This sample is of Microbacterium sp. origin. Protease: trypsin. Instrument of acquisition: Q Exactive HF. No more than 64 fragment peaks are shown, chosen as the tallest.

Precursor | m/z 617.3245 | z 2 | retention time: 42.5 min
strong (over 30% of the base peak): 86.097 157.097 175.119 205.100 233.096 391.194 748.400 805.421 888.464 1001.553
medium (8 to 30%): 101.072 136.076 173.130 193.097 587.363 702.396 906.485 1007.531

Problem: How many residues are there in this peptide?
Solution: The peptide is 10 residues long.

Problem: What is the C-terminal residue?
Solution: R, that is, arginine.

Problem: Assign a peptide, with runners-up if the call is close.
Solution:
#1 TMLWDNGLKR: confident, 99%

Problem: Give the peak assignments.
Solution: 86.097 imm L/I, 175.119 y1, 205.100 a2, 233.096 b2, 587.363 y5, 702.396 y6, 888.464 y7, 1001.553 y8

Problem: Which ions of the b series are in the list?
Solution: b2.